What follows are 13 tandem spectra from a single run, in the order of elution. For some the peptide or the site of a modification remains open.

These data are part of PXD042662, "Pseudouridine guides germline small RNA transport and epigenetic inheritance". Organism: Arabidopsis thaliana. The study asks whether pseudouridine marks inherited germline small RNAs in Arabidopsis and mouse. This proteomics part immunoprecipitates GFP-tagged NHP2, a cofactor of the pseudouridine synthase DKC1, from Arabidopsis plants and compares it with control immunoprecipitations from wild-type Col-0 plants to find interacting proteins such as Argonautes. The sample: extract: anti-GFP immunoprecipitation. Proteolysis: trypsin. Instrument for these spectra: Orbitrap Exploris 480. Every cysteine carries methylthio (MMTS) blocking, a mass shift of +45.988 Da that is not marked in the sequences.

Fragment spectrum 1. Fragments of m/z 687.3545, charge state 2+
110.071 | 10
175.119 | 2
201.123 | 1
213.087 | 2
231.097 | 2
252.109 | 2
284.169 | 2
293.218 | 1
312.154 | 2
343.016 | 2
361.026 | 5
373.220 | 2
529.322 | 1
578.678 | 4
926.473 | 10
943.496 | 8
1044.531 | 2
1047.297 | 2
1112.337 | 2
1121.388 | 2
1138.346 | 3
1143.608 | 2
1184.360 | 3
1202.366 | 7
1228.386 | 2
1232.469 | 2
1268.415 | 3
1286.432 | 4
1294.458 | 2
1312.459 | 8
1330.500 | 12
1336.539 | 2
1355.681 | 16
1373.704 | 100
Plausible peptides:
1. ETVTPTSERPTR	0.90
Calculated mass: 1372.6947 Da; Precursor error: -0.2 ppm; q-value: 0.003; Observed mass: 1372.694 Da
Fragment assignments: y1 175.119; y3 373.220; y4 529.322; y8 943.496; y10 1143.608; b2 231.097; y8-NH3 926.473; b2-H2O 213.087; b3-H2O 312.154; prec 1373.704

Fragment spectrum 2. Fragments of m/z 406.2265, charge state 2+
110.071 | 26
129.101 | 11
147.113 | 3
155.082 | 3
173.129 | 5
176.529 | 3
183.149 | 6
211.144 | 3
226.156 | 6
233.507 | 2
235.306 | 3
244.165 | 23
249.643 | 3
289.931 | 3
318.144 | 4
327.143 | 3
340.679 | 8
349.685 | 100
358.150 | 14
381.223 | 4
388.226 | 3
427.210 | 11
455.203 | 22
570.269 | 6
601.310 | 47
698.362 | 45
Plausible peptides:
1. LPGYHPK	0.99
Calculated mass: 810.4388 Da; Precursor error: -0.5 ppm; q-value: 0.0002; Observed mass: 810.438 Da
Fragment assignments: y1 147.113; y2 244.165; y3 381.223; y5 601.310; y6 698.362; y6²⁺ 349.685; b2 211.144; y1-H2O 129.101; y2-H2O 226.156; a2 183.149; int(PG) 155.082; int(PGY) 318.144; int(GYH) 358.150; int(PGYH) 455.203; imm(H) 110.071

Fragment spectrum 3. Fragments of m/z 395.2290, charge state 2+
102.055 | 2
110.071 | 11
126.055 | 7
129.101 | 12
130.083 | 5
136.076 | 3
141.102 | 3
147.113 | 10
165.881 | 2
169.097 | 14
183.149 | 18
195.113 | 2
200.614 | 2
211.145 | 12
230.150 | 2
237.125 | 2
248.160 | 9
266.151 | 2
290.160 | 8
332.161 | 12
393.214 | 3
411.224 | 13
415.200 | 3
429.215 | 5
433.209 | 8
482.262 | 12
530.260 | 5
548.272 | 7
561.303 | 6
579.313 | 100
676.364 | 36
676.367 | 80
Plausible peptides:
1. IPPAYTK	0.99
Calculated mass: 788.4432 Da; Precursor error: +0.3 ppm; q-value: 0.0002; Observed mass: 788.443 Da
Fragment assignments: y1 147.113; y2 248.160; y3 411.224; y4 482.262; y5 579.313; y5²⁺ 290.160; y6 676.367; b2 211.145; y1-H2O 129.101; y2-H2O 230.150; y3-H2O 393.214; y5-H2O 561.303; a2 183.149; int(PA-CO) 141.102; int(PA) 169.097; int(PP) 195.113; int(PPA) 266.151; int(PAY) 332.161; int(PPAY) 429.215; int(PAYT) 433.209; int(PPAYT) 530.260; imm(Y) 136.076

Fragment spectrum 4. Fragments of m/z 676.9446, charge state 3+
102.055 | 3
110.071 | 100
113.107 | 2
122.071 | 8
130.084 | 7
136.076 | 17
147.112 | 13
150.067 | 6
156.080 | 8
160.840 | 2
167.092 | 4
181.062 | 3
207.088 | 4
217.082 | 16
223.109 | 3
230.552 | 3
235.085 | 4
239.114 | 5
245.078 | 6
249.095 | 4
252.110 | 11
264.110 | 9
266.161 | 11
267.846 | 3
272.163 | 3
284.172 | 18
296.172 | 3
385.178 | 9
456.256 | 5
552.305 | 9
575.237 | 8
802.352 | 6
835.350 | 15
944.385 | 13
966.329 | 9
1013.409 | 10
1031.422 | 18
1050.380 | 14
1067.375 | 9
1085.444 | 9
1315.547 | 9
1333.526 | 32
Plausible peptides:
1. DEYERHNSYTCEATHK	0.90
Calculated mass: 2027.8102 Da; Precursor error: +0.9 ppm; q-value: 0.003; Observed mass: 2027.812 Da
Fragment assignments: y1 147.112; y2 284.172; y4 456.256; y7 835.350; y9 1085.444; b2 245.078; b7 944.385; b8 1031.422; y1-NH3 130.084; y2-H2O 266.161; y13-H2O²⁺ 802.352; b8-H2O 1013.409; a2 217.082; int(TH) 239.114; int(HN) 252.110; imm(E) 102.055; imm(H) 110.071; imm(Y) 136.076

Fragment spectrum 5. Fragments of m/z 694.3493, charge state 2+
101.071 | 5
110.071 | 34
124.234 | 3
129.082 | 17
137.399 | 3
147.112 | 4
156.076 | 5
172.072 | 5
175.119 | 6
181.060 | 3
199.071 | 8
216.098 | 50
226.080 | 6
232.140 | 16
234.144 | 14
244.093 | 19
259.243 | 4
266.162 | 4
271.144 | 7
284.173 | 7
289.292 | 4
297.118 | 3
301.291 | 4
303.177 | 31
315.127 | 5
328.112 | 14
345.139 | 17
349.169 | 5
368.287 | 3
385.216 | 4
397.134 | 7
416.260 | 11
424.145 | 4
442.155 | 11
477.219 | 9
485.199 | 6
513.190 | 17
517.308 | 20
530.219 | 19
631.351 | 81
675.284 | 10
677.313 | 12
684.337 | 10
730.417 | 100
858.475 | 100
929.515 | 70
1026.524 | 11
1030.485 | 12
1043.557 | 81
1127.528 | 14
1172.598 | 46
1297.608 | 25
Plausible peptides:
1. TNENAQVNTLAGR	0.99
Calculated mass: 1386.6852 Da; Precursor error: -0.8 ppm; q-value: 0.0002; Observed mass: 1386.684 Da
Fragment assignments: y1 175.119; y2 232.140; y3 303.177; y4 416.260; y5 517.308; y6 631.351; y7 730.417; y8 858.475; y9 929.515; y10 1043.557; y11 1172.598; b2 216.098; b3 345.139; b5 530.219; y10-NH3 1026.524; b2-NH3 199.071; b3-NH3 328.112; b4-NH3 442.155; b5-NH3 513.190; int(NE-H2O) 226.080; int(NE) 244.093; int(ENA-H2O) 297.118; int(ENA) 315.127; imm(Q) 101.071

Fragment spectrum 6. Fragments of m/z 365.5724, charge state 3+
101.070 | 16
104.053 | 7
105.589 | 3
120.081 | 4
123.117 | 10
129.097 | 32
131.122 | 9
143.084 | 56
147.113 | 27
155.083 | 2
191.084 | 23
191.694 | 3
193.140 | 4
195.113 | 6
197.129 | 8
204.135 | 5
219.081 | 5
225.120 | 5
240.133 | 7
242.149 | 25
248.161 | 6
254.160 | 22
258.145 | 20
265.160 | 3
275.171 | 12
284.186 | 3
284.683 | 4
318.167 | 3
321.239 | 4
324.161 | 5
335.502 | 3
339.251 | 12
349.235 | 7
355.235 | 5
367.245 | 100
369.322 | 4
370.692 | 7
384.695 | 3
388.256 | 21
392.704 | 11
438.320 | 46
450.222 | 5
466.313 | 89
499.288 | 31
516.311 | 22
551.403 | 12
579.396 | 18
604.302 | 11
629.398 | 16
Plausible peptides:
1. RPLVLQLQK	0.99
Calculated mass: 1093.6972 Da; Precursor error: -1.6 ppm; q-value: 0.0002; Observed mass: 1093.695 Da
Fragment assignments: y1 147.113; y2 275.171; y3 388.256; y4 516.311; y5 629.398; b2 254.160; b3 367.245; b4 466.313; b5 579.396; y2-NH3 258.145; y4-NH3 499.288; b3-H2O 349.235; a3 339.251; a4 438.320; a5 551.403; int(LQ) 242.149; int(LQL) 355.235; imm(Q) 101.070

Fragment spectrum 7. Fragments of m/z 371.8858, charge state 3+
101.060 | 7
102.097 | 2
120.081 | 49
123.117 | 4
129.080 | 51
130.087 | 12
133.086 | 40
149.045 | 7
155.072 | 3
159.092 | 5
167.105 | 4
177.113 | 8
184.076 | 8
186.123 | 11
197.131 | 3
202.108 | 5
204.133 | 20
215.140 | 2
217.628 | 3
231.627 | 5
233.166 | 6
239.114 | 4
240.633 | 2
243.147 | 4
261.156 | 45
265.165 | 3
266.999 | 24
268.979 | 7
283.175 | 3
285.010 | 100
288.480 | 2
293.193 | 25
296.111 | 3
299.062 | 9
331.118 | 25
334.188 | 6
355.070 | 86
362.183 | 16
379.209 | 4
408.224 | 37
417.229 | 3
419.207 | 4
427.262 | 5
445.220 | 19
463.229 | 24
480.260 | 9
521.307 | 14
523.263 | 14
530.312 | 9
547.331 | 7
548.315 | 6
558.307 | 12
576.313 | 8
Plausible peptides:
1. QLHTILFGGK	0.99
Calculated mass: 1112.6342 Da; Precursor error: +1.2 ppm; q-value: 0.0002; Observed mass: 1112.636 Da
Fragment assignments: y2 204.133; y3 261.156; y4 408.224; y5 521.307; b3 379.209; b4 480.260; b4²⁺ 240.633; y1-NH3 130.087; y2-H2O 186.123; y3-H2O 243.147; b3-NH3 362.183; b4-NH3 463.229; b4-H2O²⁺ 231.627; b5-NH3 576.313; imm(F) 120.081

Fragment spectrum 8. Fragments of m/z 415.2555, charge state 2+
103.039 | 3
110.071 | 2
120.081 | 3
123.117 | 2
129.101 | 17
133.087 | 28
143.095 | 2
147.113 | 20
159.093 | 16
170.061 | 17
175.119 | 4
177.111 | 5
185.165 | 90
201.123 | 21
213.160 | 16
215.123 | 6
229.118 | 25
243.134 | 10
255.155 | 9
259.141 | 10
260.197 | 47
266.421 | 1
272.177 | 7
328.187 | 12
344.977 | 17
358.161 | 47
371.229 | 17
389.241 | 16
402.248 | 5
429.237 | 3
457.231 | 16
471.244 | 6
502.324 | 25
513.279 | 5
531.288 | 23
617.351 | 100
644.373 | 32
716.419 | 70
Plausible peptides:
1. IVDIELK	0.99
Calculated mass: 828.4957 Da; Precursor error: +0.9 ppm; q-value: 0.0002; Observed mass: 828.496 Da
Fragment assignments: y1 147.113; y2 260.197; y3 389.241; y4 502.324; y5 617.351; y6 716.419; b2 213.160; b3 328.187; y1-H2O 129.101; y3-H2O 371.229; a2 185.165; int(DI-CO) 201.123; int(DI) 229.118; int(IE) 243.134; int(DIE) 358.161; int(VDIE) 457.231; int(DIEL) 471.244

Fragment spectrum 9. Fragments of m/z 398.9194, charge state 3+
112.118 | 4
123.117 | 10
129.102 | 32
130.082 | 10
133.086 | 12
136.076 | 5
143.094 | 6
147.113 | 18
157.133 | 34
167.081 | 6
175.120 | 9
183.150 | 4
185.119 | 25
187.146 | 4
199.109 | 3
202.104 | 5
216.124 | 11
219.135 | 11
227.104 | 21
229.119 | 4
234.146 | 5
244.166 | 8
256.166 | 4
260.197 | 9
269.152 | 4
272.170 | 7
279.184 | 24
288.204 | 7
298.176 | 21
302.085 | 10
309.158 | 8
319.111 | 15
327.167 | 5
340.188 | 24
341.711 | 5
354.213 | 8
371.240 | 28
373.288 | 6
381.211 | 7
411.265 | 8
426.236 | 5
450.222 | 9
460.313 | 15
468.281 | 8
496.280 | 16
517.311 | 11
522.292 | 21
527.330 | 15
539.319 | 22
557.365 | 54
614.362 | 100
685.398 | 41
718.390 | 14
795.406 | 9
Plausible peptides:
1. AKPELVPSLLK	0.50
2. AKPEIVPSLLK	0.50
Mass alone cannot separate the I and L versions.
Observed mass: 1193.736 Da
Fragment assignments (best match): y1 147.113; y2 260.197; y3²⁺ 187.146; y4 460.313; y5 557.365; y5²⁺ 279.184; b4 426.236; b5 539.319; b9²⁺ 468.281; y1-H2O 129.102; b5-NH3 522.292; int(PSL) 298.176; int(PEL) 340.188

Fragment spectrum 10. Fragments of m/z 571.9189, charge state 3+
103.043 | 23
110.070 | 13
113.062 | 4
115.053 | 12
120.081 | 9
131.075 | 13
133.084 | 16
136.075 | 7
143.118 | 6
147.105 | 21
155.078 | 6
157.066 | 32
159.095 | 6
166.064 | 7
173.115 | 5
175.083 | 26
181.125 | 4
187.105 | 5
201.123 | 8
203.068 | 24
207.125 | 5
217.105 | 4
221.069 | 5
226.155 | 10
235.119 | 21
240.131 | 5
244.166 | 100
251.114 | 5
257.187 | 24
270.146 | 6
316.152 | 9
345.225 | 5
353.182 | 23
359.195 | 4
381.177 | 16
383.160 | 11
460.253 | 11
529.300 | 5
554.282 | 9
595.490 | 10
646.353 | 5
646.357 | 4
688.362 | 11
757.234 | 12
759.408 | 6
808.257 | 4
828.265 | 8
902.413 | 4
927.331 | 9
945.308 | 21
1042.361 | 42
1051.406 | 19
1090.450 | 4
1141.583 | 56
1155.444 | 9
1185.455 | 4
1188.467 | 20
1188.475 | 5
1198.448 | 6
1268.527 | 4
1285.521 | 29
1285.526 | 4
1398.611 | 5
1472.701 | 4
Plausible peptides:
1. SDILPHCEEDAVDPK	0.99
Calculated mass: 1712.7386 Da; Precursor error: -2.2 ppm; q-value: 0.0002; Observed mass: 1712.735 Da
Fragment assignments: y2 244.166; y3 359.195; y5 529.300; y8 902.413; y9 1051.406; y10 1188.467; y11 1285.521; y12 1398.611; b2 203.068; b3 316.152; b10 1185.455; y2-H2O 226.155; int(PHCEED) 757.234; imm(H) 110.070

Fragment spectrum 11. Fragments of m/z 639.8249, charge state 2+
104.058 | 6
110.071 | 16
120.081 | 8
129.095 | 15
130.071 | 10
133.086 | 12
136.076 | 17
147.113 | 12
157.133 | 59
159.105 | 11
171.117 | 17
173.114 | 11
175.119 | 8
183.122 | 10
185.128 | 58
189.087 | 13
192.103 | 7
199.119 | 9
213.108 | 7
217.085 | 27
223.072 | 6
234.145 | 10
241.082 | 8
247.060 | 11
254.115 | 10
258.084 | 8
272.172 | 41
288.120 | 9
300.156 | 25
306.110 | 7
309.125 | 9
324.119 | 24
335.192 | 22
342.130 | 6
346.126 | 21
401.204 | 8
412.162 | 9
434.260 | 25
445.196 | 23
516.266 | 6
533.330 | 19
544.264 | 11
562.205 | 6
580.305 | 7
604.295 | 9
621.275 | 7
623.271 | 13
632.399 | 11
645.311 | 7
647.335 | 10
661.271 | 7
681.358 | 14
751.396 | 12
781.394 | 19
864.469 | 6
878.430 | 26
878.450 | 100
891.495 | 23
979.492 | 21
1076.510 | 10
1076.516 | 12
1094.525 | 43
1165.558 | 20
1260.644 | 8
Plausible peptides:
1. LADTPCVVVTSK	0.99
Calculated mass: 1277.6359 Da; Precursor error: -0.5 ppm; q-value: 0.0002; Observed mass: 1277.635 Da
Fragment assignments: y1 147.113; y2 234.145; y3 335.192; y4 434.260; y5 533.330; y6 632.399; y7 781.394; y8 878.450; y9 979.492; y10 1094.525; y11 1165.558; b2 185.128; b3 300.156; b4 401.204; y10-H2O 1076.510; a2 157.133; int(TS) 189.087; int(ADT) 288.120; int(PCV) 346.126; int(PCVV) 445.196; int(PCVVV) 544.264; int(PCVVVT) 645.311

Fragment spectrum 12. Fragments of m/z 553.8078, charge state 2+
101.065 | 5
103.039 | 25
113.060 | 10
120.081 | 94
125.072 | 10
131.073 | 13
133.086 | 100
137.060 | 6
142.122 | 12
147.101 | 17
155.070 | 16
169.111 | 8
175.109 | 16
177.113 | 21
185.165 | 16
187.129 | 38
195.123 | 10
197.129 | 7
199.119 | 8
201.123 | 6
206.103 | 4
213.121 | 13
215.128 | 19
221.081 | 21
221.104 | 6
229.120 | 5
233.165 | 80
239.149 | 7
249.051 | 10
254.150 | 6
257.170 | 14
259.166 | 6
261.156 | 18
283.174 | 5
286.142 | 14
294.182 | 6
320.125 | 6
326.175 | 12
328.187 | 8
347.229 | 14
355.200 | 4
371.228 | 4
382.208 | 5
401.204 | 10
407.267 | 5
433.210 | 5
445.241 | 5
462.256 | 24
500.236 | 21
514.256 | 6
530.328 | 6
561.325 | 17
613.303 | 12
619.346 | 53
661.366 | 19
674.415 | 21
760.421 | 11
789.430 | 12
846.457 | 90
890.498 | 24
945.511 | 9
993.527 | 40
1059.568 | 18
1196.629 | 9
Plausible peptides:
1. LFGDLVDISK	0.99
Calculated mass: 1105.6019 Da; Precursor error: -0.8 ppm; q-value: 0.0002; Observed mass: 1105.601 Da
Fragment assignments: y3 347.229; y4 462.256; y5 561.325; y6 674.415; y7 789.430; y8 846.457; y9 993.527; b4 433.210; a2 233.165; int(GDL) 286.142; int(FGD) 320.125; int(DLV) 328.187; imm(F) 120.081

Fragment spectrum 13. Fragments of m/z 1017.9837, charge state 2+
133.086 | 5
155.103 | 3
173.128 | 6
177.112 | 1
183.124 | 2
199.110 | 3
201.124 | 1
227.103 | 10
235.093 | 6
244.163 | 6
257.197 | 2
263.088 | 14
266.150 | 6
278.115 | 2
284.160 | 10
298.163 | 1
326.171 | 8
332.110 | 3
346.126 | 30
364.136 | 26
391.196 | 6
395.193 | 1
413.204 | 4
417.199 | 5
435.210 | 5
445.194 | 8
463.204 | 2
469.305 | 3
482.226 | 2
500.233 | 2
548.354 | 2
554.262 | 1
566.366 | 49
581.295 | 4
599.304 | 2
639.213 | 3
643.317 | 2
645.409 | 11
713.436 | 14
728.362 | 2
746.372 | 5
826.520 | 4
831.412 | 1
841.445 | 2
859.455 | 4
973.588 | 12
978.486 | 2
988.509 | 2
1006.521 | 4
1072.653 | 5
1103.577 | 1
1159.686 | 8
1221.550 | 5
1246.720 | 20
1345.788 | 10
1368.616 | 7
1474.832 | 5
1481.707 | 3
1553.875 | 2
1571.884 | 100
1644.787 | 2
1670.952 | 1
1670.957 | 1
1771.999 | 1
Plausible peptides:
1. NYLYIFGGEFTSPNQER	0.90
Calculated mass: 2033.9483 Da; Precursor error: +2.2 ppm; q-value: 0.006; Observed mass: 2033.953 Da
Fragment assignments: y5 643.317; y11 1221.550; y12 1368.616; y13 1481.707; y14 1644.787; b2 278.115; b3 391.196; b4 554.262